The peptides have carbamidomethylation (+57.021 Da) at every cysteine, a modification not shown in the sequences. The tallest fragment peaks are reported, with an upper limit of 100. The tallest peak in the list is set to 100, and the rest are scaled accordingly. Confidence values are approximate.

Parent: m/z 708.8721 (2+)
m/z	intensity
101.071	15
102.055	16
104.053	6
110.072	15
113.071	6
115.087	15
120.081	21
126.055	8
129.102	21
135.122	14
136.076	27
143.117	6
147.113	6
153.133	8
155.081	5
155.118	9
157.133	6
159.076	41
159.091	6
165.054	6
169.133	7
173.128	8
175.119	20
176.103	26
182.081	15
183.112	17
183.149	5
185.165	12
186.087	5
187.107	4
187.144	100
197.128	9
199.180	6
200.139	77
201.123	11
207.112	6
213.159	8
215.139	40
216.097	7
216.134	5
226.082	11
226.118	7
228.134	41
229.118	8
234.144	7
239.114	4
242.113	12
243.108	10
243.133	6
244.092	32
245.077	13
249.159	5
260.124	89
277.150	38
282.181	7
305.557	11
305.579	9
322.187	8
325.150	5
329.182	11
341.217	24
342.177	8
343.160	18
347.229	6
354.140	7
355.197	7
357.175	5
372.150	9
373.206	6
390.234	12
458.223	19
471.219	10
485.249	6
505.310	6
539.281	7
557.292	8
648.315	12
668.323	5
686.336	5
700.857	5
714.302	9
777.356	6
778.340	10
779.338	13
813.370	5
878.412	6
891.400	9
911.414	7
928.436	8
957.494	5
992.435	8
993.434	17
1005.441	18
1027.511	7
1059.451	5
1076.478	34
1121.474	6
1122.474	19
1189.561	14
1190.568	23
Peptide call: TINEVENQVLTR[+0.9840]
Confidence in the match: 90%
Modified residues: citrullination on R12
Theoretical neutral mass: 1415.7256 Da
Precursor error: +2.8 ppm
Backbone bonds with an ion: 9 of 11
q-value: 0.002
Protein: Alpha-actinin-3 (Actn3, O88990)
Location: 740-751
Taxon: Mus musculus
Measured neutral mass: 1415.730 Da
Peak identities:
* 101.071 = Q immonium
* 102.055 = E immonium
* 159.076 = y1-NH3
* 176.103 = y1
* 187.144 = a2
* 197.128 = b2-H2O
* 215.139 = b2
* 260.124 = y2-NH3
* 277.150 = y2
* 325.150 = internal NEV-H2O
* 329.182 = b3
* 341.217 = internal QVL
* 342.177 = internal NQV
* 343.160 = internal NEV
* 354.140 = internal ENQ-H2O
* 357.175 = internal INE
* 372.150 = internal ENQ
* 373.206 = y3-NH3
* 390.234 = y3
* 458.223 = b4
* 471.219 = internal VENQ
* 539.281 = b5-H2O
* 557.292 = b5
* 668.323 = b6-H2O
* 686.336 = b6
* 911.414 = b8-NH3
* 928.436 = b8
* 1027.511 = b9

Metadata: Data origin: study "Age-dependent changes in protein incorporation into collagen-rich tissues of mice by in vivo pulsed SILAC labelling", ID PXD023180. organism=Mus musculus. Bone/cartilage: DTT/IAA, 4 M GuHCl, trypsin; plasma and cryomilled skin: urea/SDS extraction, methanol/chloroform precipitation, trypsin; C18 SPE. Nano-LC (50 cm EASY-Spray, 60 min gradient) on Orbitrap Fusion Lumos or Q Exactive HF. Recorded for this sample: treatment: pulsed SILAC heavy lysine diet. Proteolysis: trypsin. Fragment ions were generated by HCD.